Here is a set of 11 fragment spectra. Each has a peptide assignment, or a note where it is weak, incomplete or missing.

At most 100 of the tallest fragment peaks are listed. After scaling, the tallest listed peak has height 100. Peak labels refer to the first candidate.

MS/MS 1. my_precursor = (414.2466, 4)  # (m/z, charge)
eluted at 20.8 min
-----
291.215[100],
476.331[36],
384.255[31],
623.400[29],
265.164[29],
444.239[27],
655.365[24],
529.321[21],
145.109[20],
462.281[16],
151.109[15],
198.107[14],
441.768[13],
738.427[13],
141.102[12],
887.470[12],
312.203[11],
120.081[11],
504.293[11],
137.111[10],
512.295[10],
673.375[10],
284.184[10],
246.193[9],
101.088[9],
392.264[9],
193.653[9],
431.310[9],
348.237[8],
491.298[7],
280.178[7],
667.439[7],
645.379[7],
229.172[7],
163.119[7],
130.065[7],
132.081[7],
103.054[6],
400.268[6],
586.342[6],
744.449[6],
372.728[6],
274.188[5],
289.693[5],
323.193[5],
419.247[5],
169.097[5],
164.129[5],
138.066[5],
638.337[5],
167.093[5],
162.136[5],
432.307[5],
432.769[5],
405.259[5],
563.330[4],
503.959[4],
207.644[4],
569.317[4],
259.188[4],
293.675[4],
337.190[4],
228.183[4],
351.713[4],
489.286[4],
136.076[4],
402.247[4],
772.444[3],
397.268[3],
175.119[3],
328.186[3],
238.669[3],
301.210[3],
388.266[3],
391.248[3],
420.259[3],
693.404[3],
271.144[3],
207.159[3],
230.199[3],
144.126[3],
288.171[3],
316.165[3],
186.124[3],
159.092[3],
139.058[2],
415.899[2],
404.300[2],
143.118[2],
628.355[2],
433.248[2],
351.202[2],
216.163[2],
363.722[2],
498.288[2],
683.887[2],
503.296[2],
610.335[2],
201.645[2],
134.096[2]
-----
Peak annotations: none
Best match: unassigned

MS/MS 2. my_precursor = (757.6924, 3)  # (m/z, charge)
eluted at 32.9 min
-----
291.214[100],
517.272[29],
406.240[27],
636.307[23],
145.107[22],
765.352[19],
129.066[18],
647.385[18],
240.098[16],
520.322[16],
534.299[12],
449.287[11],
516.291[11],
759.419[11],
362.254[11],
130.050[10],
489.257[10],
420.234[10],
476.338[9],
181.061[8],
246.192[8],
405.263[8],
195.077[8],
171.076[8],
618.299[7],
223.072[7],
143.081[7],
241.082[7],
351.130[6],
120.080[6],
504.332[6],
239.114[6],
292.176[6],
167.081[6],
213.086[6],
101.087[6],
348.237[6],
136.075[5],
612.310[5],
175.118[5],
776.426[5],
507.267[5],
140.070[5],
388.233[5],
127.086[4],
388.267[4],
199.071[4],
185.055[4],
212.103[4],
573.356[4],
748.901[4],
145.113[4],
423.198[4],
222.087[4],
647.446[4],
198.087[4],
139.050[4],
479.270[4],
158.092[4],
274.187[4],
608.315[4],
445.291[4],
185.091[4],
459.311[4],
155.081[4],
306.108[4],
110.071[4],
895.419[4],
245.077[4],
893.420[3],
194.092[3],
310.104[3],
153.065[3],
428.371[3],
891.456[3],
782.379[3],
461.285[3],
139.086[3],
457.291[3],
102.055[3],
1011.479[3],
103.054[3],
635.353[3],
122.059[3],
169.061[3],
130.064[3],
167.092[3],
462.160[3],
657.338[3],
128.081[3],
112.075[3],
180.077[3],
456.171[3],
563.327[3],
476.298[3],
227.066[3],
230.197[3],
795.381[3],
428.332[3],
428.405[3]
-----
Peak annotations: y1 (291.214), y2 (406.240), y3 (534.299), y4 (647.385), y5 (776.426), y6 (891.456), b1 (292.176), b2 (420.234), b3 (507.267), b4 (636.307), b5 (765.352), b6 (893.420), y1-NH3 (274.187), y2-H2O (388.233), y3-H2O (516.291), y3-NH3 (517.272), b3-H2O (489.257), b4-H2O (618.299), a3 (479.270), a4 (608.315), internal ED-H2O (227.066), internal ED (245.077), imm(E) (102.055), imm(F) (120.080), intact tag (145.107)
Best match: [iTRAQ4plex]-FQSEEQQQTEDELQDK[iTRAQ4plex] via the M+1 peak
Match confidence: 95%
Modifications: an iTRAQ 4-plex tag on the N-terminus and an iTRAQ 4-plex tag on K16
Matched intensity: 47%
Order not fixed by the main ion series: Q7-E10

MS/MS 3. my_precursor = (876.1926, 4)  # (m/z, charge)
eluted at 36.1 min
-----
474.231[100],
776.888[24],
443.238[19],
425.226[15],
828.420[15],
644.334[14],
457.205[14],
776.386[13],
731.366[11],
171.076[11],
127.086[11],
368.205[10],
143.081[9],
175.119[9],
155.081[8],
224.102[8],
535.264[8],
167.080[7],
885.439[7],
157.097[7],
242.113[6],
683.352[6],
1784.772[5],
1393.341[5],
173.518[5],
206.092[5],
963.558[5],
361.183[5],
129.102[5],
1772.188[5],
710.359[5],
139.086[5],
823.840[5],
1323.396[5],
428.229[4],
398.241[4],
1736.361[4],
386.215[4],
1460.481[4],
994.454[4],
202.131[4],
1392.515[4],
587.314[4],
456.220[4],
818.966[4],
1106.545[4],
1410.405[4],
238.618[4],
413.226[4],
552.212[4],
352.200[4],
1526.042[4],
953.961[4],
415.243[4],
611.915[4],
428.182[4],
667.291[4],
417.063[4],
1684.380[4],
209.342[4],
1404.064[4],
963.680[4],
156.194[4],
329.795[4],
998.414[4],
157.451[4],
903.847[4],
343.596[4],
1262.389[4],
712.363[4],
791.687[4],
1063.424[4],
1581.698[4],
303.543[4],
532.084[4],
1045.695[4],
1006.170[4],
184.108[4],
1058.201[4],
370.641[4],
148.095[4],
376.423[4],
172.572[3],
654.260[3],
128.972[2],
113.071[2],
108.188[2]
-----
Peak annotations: y1 (175.119), y3 (361.183), y4 (474.231), y5 (587.314), y6 (644.334), y7 (731.366), y8 (828.420), y9 (885.439), y11²⁺ (535.264), b1 (202.131), b3 (386.215), b4 (443.238), b7 (710.359), b12²⁺ (683.352), b14²⁺ (776.386), y4-H2O (456.220), y4-NH3 (457.205), b3-H2O (368.205), b4-H2O (425.226), a4 (415.243), internal GP-CO (127.086), internal GV-CO (129.102), internal P[Oxidation]G-CO (143.081), internal GP (155.081), internal GV (157.097), internal P[Oxidation]G (171.076), internal PSG-H2O (224.102), internal PSG (242.113), b14²⁺ M+1 (776.888)
Best match: [iTRAQ4plex]-GPSGPP[Oxidation]GPDGNK[iTRAQ4plex]GEP[Oxidation]GVVGAVGTAGPSGPSGLP[Oxidation]GER
Match confidence: 35%

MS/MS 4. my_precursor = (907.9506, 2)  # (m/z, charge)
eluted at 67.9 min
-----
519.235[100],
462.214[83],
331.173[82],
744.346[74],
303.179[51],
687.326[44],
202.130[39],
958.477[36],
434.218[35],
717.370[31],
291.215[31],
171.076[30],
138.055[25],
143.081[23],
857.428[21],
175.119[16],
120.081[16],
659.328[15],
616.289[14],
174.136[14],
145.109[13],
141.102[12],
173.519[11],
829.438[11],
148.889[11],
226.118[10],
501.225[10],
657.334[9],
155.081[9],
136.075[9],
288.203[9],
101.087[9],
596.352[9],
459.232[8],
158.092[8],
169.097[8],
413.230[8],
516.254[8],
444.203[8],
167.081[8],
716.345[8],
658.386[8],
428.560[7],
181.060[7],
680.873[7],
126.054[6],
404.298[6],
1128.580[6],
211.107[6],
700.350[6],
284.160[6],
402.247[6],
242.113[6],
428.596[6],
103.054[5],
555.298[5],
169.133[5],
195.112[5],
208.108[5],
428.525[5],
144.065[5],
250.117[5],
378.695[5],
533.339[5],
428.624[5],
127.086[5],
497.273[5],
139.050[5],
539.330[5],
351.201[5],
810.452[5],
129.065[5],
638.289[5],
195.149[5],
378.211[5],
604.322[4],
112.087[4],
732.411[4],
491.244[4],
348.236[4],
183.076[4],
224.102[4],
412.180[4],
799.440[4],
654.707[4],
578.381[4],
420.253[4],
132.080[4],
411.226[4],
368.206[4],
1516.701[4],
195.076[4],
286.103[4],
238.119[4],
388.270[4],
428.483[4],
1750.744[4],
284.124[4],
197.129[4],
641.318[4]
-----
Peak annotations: y1 (175.119), y3 (303.179), y4 (434.218), y6 (604.322), y7 (717.370), y10 (958.477), y12 (1128.580), b1 (202.130), b2 (331.173), b3 (462.214), b4 (519.235), b5 (616.289), b6 (687.326), b7 (744.346), b8 (857.428), y1-NH3 (158.092), y7-NH3 (700.350), b3-H2O (444.203), b4-H2O (501.225), a1 (174.136), a4 (491.244), a6 (659.328), a8 (829.438), internal GP-CO (127.086), internal AG (129.065), internal PA-CO (141.102), internal P[Oxidation]G-CO (143.081), internal GP (155.081), internal PA (169.097), internal P[Oxidation]G (171.076), internal GPA (226.118), internal P[Oxidation]GA (242.113), internal GIP[Oxidation] (284.160), internal P[Oxidation]GAP[Oxidation]G (412.180), imm(R-NH3) (112.087), intact tag (145.109)
Best match: [iTRAQ4plex]-GEMGPAGIP[Oxidation]GAP[Oxidation]GLMGAR
Match confidence: 70%

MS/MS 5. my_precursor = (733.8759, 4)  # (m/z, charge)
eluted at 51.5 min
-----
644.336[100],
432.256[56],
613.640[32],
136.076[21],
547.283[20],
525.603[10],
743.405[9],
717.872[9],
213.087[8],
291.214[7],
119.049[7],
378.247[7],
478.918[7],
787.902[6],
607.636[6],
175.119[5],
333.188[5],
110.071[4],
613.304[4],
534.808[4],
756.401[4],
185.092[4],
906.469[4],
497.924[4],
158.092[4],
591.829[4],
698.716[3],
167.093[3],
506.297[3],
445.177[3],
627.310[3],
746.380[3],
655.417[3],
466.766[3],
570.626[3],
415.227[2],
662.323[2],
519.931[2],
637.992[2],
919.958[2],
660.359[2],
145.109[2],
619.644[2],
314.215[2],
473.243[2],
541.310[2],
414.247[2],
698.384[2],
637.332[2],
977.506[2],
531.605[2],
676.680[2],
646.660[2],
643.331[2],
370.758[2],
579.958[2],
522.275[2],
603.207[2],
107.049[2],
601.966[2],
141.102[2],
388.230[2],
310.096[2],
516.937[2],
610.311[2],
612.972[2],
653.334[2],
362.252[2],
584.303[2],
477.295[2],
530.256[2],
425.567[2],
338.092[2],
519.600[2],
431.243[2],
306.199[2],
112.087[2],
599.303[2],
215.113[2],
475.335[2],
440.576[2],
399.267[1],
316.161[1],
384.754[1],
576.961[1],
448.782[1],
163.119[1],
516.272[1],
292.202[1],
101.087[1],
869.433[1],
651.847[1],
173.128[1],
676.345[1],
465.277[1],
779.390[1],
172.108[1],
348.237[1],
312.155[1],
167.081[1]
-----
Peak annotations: y1 (175.119), y3 (333.188), y4 (432.256), y5 (547.283), y6 (644.336), y7 (743.405), y8 (906.469), y9 (977.506), b3 (655.417), b4²⁺ (384.754), b5²⁺ (448.782), b6²⁺ (506.297), b8²⁺ (660.359), b8³⁺ (440.576), b9²⁺ (717.872), b9³⁺ (478.918), b10²⁺ (746.380), b10³⁺ (497.924), b11³⁺ (531.605), b13³⁺ (619.644), b15³⁺ (676.345), y1-NH3 (158.092), y2-NH3 (215.113), y3-NH3 (316.161), y4-H2O (414.247), y4-NH3 (415.227), y5-NH3 (530.256), y6-NH3 (627.310), b8-NH3²⁺ (651.847), b11-H2O²⁺ (787.902), b12-H2O²⁺ (869.433), b13-H2O²⁺ (919.958), internal PD-CO (185.092), internal PD (213.087), internal VPD (312.155), imm(H) (110.071), imm(R-NH3) (112.087), imm(Y) (136.076), intact tag (145.109), b15³⁺ M+1 (676.680)
Best match: [iTRAQ4plex]-K[iTRAQ4plex]THIQDNH[Carbamidomethyl]DGTYTVAYVPDVTGR
Match confidence: 30%
Other candidates: [iTRAQ4plex]-K[iTRAQ4plex]THIQD[Carbamidomethyl]NHDGTYTVAYVPDVTGR, 30%; [iTRAQ4plex]-K[iTRAQ4plex]TH[Carbamidomethyl]IQDNHDGTYTVAYVPDVTGR, 10%

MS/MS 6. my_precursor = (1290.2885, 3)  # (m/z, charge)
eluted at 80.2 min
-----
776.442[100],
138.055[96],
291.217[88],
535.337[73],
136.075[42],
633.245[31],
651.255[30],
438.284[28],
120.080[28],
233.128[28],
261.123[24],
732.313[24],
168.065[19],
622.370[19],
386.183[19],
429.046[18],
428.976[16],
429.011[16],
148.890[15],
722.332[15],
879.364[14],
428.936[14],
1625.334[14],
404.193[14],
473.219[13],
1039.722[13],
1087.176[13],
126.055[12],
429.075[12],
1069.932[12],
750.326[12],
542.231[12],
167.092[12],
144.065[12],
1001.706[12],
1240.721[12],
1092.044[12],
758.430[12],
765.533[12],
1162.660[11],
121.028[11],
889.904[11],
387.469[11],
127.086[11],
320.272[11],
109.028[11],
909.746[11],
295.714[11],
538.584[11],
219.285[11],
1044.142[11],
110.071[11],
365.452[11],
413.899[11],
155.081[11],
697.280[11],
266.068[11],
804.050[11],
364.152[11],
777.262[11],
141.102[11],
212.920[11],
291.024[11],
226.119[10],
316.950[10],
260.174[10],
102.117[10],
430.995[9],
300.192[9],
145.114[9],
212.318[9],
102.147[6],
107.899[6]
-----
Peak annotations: y1 (291.217), y2 (438.284), y3 (535.337), y4 (622.370), y6 (776.442), b3 (404.193), b5 (651.255), b6 (750.326), b7 (879.364), y6-H2O (758.430), b3-H2O (386.183), b5-H2O (633.245), b6-H2O (732.313), a6 (722.332), internal PG-CO (127.086), internal PG (155.081), internal PY-CO (233.128), internal PY (261.123), internal YEA (364.152), imm(H) (110.071), imm(F) (120.080), imm(Y) (136.075)
Best match: [iTRAQ4plex]-DGSC[Carbamidomethyl]SVEYIPYEAGTYSLNVTYGGHQVPGSPFK[iTRAQ4plex] via the M+1 peak
Match confidence: 85%
Modifications: an iTRAQ 4-plex tag on the N-terminus, carbamidomethylation on C4 and an iTRAQ 4-plex tag on K33
Matched intensity: 49%
Order not fixed by the main ion series: D1-S3, C4-S5, Y8-V27, P28-G29

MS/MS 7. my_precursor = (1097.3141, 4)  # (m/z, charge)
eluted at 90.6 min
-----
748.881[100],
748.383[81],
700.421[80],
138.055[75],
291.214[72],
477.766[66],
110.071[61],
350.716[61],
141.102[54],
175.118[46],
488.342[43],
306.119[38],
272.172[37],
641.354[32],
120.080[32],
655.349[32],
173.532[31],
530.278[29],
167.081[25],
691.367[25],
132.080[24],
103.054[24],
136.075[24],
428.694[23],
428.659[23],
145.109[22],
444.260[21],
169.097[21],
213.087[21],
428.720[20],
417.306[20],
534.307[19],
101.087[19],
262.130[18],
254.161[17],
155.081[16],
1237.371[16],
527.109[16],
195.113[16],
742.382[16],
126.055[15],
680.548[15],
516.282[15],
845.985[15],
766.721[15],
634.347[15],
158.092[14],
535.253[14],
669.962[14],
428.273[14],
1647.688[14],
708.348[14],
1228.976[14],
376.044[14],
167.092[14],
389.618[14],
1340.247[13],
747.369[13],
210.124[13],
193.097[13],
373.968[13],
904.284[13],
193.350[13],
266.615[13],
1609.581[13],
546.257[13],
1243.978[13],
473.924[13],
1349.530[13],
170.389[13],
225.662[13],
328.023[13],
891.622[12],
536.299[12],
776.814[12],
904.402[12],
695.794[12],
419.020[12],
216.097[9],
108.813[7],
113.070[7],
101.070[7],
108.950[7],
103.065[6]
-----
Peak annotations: y1 (175.118), b1 (417.306), b2 (488.342), b4 (700.421), b4²⁺ (350.716), b8²⁺ (530.278), b10²⁺ (655.349), b12²⁺ (748.383), y1-NH3 (158.092), imm(Q) (101.070), imm(H) (110.071), intact tag (145.109), b12²⁺ M+1 (748.881)
Best match: [iTRAQ4plex]-K[iTRAQ4plex]APDAGGC[Propionamide]LHADPDLGVLC[Carbamidomethyl]PTGC[Carbamidomethyl]QLQEALLQQERPIR
Match confidence: 35%

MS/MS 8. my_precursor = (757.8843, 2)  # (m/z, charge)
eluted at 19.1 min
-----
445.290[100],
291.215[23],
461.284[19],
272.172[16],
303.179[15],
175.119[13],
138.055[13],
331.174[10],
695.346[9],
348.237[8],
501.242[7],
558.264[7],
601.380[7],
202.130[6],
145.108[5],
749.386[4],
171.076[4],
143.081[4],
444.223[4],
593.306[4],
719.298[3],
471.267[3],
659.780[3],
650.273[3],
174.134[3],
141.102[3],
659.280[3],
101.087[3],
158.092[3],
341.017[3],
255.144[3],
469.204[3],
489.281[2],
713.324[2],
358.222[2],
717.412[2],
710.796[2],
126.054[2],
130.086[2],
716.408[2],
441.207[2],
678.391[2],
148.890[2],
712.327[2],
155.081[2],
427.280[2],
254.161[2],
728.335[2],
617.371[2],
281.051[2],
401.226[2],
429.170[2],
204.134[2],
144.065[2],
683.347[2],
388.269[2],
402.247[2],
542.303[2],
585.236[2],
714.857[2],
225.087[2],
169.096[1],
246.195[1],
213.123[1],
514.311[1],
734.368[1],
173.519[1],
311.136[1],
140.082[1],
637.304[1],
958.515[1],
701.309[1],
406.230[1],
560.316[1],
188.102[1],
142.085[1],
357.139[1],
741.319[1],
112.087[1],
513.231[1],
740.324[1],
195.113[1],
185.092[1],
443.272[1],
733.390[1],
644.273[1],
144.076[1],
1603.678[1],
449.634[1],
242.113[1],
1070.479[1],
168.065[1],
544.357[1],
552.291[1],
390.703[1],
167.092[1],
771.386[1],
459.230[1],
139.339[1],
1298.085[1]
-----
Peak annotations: y1 (291.215), y2 (348.237), y3 (445.290), y4 (544.357), y5 (601.380), y6 (716.408), b1 (202.130), b2 (331.174), b3 (444.223), b4 (501.242), b5 (558.264), b7 (728.335), b11 (1070.479), y3-H2O (427.280), a1 (174.134), a2 (303.179), internal P[Oxidation]G-CO (143.081), internal PG (155.081), internal P[Oxidation]G (171.076), internal P[Oxidation]GA (242.113), internal EP[Oxidation]GG (357.139), internal P[Oxidation]GGP[Oxidation]GA (469.204), internal P[Oxidation]GADGV (513.231), intact tag (145.108)
Best match: [iTRAQ4plex]-GEP[Oxidation]GGP[Oxidation]GADGVPGK[iTRAQ4plex]
Match confidence: 75%

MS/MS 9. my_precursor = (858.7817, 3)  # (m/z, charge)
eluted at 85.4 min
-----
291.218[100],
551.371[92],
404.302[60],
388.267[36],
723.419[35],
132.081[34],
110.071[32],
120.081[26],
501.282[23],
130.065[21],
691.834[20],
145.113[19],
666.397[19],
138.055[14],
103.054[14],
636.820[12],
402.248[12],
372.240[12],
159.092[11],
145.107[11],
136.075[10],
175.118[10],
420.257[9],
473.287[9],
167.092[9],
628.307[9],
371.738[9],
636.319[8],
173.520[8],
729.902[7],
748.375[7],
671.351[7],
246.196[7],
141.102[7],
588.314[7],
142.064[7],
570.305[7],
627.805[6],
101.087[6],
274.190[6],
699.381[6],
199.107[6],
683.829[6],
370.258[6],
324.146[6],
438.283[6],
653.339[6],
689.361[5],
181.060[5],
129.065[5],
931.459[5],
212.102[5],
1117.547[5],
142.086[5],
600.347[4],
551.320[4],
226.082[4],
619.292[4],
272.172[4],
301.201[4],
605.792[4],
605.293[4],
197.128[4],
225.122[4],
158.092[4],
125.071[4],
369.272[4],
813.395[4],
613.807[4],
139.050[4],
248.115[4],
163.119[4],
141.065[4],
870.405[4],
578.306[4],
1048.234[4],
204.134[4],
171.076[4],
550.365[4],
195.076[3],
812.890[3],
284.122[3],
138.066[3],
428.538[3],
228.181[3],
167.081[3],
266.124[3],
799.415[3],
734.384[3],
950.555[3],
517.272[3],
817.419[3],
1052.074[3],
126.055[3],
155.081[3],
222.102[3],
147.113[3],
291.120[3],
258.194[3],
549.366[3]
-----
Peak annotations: y1 (291.218), y2 (404.302), y3 (551.371), y4 (666.397), y5 (723.419), y7 (950.555), b1 (258.194), b2 (372.240), b3 (501.282), b4 (588.314), b5 (689.361), b6 (817.419), b7 (931.459), b8 (1117.547), b9²⁺ (627.805), b10²⁺ (691.834), b11²⁺ (748.375), b12²⁺ (812.890), y1-NH3 (274.190), b4-H2O (570.305), b5-H2O (671.351), b6-H2O (799.415), b9-NH3²⁺ (619.292), a3 (473.287), internal HQ (266.124), internal WH (324.146), imm(H) (110.071), imm(F) (120.081), imm(W) (159.092), b9²⁺ M+1 (628.307), b12²⁺ M+1 (813.395)
Best match: [iTRAQ4plex]-INESTQNWHQLENIGN[Deamidated]FIK[iTRAQ4plex]
Match confidence: 99%
Modifications: an iTRAQ 4-plex tag on the N-terminus, deamidation on N16 and an iTRAQ 4-plex tag on K19
Matched intensity: 54%
Order not fixed by the main ion series: N13-I14

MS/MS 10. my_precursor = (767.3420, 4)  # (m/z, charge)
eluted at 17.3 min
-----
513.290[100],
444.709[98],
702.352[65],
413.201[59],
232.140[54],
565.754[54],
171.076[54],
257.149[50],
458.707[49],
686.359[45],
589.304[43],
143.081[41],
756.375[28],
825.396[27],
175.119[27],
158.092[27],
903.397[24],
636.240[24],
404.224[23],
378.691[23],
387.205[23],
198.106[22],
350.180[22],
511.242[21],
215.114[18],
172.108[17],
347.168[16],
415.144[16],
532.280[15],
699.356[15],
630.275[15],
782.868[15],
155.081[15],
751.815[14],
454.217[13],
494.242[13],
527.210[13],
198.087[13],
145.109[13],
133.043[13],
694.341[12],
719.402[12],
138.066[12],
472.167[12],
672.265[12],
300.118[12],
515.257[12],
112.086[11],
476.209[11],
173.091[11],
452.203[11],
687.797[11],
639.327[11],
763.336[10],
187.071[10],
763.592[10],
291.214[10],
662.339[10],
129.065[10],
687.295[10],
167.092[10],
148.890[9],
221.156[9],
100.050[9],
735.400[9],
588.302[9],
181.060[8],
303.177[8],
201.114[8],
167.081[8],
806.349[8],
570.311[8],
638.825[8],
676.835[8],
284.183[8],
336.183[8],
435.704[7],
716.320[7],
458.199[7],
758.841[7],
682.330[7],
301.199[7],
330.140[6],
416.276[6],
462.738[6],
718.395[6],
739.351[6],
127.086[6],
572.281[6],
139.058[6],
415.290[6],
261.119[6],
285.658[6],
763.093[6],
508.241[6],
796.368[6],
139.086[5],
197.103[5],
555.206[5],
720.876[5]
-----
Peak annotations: y1 (175.119), y2 (232.140), y3 (347.168), y4 (476.209), y5 (636.240), y7 (806.349), y8 (903.397), y8²⁺ (452.203), y9²⁺ (588.302), y10²⁺ (638.825), y12²⁺ (782.868), b3 (513.290), b3²⁺ (257.149), b4 (570.311), b4²⁺ (285.658), b5 (699.356), b5²⁺ (350.180), b6 (756.375), b6²⁺ (378.691), b7²⁺ (458.707), b8²⁺ (508.241), b9²⁺ (565.754), b10²⁺ (630.275), b11²⁺ (687.295), b12²⁺ (751.815), y1-NH3 (158.092), y2-NH3 (215.114), y3-NH3 (330.140), y4-H2O (458.199), y11-NH3²⁺ (694.341), b5-NH3 (682.330), b6-NH3 (739.351), prec-NH3⁴⁺ (763.093), internal C[Carbamidomethyl]QTK[iTRAQ4plex] (662.339), internal PGIC[Carbamidomethyl]EN[Deamidated] (672.265), imm(R-NH3) (112.086), imm(C(cam)) (133.043), intact tag (145.109), y10²⁺ M+1 (639.327), b11²⁺ M+1 (687.797)
Best match: [iTRAQ4plex]-RPDGEGC[Carbamidomethyl]VDENEC[Carbamidomethyl]QTK[iTRAQ4plex]PGIC[Carbamidomethyl]EN[Deamidated]GR
Match confidence: 99%
Modifications: an iTRAQ 4-plex tag on the N-terminus, carbamidomethylation on C7, carbamidomethylation on C13, an iTRAQ 4-plex tag on K16, carbamidomethylation on C20 and deamidation on N22
Matched intensity: 45%
Order not fixed by the main ion series: R1-D3, C13-Q14, G18-I19

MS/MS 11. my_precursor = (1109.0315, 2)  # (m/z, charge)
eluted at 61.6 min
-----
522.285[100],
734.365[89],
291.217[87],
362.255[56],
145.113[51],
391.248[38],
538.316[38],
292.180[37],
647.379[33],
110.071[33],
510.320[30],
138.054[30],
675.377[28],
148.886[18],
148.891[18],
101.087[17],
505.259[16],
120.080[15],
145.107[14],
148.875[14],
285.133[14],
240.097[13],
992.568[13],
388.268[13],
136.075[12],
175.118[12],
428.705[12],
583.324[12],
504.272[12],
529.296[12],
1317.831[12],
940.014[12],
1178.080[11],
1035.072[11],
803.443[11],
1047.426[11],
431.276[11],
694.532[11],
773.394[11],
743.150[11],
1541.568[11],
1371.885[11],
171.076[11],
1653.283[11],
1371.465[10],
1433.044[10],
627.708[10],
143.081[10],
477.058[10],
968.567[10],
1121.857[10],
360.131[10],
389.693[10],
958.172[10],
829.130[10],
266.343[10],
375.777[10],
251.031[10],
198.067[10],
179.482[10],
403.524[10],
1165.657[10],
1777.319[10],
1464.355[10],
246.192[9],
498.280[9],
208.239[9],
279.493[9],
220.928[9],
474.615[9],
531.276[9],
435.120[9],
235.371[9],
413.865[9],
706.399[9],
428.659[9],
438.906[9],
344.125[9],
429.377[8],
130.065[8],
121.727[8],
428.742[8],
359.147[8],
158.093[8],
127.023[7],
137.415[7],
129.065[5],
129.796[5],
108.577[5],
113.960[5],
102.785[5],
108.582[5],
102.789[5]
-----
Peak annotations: y1 (291.217), y2 (362.255), y3 (522.285), y5 (734.365), b1 (292.180), b2 (391.248), b3 (538.316), b4 (675.377), b5 (803.443), y3-H2O (504.272), y3-NH3 (505.259), a3 (510.320), a4 (647.379), imm(H) (110.071), imm(F) (120.080), imm(Y) (136.075)
Best match: [iTRAQ4plex]-FVFHQEQVYC[Carbamidomethyl]PDC[Carbamidomethyl]AK[iTRAQ4plex] via the M+1 peak
Match confidence: 99%
Modifications: an iTRAQ 4-plex tag on the N-terminus, carbamidomethylation on C10, carbamidomethylation on C13 and an iTRAQ 4-plex tag on K15
Matched intensity: 43%
Order not fixed by the main ion series: E6-C10, P11-D12

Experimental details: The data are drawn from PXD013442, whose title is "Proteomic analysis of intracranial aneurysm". The sample under study is from Homo sapiens. Conditions of this sample: material: brain vessel tissue; groups in itraq mix: control and three intracranial aneurysm subgroups (pooled). Digested with trypsin. Instrument: LTQ Orbitrap (fragmentation by HCD).